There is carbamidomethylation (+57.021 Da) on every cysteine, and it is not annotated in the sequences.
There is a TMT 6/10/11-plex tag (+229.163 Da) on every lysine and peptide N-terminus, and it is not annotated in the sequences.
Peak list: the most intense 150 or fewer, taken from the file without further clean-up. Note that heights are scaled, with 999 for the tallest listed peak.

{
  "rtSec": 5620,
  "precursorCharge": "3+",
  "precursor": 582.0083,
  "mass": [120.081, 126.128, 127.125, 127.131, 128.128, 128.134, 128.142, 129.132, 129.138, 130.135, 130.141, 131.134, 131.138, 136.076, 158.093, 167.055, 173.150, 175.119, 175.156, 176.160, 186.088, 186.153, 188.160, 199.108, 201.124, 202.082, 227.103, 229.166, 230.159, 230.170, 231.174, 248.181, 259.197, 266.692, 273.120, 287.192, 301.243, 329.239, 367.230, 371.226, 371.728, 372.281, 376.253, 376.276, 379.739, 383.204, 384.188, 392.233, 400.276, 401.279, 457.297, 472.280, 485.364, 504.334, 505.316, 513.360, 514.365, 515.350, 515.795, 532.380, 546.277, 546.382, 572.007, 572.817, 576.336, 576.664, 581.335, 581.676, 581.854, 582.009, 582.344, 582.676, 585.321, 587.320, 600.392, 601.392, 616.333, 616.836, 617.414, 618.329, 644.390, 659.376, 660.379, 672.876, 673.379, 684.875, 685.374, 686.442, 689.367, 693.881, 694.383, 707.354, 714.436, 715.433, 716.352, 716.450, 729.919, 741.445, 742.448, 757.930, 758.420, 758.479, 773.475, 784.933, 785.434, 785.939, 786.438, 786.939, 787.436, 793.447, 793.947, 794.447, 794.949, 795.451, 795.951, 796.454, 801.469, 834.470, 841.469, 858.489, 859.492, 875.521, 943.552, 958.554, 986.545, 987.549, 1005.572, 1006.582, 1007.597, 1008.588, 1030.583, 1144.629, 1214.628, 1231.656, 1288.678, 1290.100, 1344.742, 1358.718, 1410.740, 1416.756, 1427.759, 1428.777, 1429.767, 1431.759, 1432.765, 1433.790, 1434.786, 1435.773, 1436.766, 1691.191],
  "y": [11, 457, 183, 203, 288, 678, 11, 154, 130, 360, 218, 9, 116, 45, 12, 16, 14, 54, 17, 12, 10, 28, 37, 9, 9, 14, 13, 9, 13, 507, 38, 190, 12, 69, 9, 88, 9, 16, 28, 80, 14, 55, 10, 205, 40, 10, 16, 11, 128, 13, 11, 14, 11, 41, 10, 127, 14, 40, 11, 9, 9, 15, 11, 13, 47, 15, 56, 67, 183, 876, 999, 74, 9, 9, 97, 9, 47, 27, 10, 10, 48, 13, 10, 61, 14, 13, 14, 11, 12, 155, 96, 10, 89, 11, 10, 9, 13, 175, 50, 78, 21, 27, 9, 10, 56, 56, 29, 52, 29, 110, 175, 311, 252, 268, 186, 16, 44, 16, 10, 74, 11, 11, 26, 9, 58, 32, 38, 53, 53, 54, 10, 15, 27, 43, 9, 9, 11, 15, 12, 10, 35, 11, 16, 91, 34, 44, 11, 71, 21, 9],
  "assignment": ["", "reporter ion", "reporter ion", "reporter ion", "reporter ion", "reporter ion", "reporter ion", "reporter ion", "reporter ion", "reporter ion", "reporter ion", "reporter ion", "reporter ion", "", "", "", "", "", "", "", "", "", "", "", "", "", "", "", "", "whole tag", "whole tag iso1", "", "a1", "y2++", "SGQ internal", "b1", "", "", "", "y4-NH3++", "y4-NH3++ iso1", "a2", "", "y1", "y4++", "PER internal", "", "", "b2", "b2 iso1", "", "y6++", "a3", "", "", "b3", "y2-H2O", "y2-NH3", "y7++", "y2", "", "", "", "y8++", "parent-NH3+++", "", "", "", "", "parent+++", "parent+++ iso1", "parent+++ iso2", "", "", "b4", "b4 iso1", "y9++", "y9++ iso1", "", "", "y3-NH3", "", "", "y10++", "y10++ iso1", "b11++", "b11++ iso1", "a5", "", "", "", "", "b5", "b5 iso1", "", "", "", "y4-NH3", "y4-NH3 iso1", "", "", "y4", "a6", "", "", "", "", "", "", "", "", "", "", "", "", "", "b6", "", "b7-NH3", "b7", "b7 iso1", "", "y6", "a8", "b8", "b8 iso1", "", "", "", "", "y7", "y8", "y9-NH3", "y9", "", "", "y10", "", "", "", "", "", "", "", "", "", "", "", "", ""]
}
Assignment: GLLSNSGQPERK [very strong, 99%]
PTMs: only the fixed ones; Elemental formula: C69[13C]8H132N20[15N]2O23; Precursor error: -0.8 ppm; Bonds covered: 10 of 11; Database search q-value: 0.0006; Protein: Ras GTPase-activating protein-binding protein 2 (G3BP2, Q9UN86); Residues: 96-107; Taxon: Homo sapiens; Observed mass: 1743.003 Da; Residues the ladder does not order: P9-E10

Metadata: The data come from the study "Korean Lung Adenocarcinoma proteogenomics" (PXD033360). organism=Homo sapiens. Enzyme: trypsin. The fragmentation method was HCD, and the measurements were made on Q Exactive.